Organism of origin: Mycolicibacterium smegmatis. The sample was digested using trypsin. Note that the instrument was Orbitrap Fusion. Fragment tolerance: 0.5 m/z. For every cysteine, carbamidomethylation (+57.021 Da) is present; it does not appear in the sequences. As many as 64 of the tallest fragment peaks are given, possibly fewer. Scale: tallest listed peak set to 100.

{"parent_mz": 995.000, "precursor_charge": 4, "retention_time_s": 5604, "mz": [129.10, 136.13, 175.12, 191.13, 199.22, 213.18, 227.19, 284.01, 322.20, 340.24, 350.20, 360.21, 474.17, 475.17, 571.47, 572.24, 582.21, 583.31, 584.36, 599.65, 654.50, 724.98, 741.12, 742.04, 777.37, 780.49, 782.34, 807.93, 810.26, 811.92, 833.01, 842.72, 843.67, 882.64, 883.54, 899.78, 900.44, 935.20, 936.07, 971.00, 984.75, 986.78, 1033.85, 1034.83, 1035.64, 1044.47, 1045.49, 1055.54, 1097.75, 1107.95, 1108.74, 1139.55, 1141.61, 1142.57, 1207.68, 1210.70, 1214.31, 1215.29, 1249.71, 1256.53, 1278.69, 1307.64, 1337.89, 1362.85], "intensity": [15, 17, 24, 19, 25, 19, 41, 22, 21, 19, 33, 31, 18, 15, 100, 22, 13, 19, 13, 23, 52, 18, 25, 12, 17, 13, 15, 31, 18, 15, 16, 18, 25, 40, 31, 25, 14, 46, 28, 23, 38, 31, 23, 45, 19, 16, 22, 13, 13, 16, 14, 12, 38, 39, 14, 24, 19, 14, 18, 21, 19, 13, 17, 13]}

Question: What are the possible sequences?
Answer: YWVVDDIRPAFIHANAVVFPDAPELPPHGYDDKGR (0.99)

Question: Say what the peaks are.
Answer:
y(1) 175.12
y(3) 360.21
y(7) 810.26
y(9) 1044.47
y(10) 1141.61
y(10)++ 571.47
y(13)++ 741.12
y(16)++ 882.64
b(2) 350.20
b(14)++ 842.72
b(15)++ 899.78
b(16)++ 935.20
b(17)++ 984.75
b(19)++ 1107.95
a(2) 322.20
imm. Y 136.13

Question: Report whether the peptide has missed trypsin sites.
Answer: The sequence shows 1: after K33.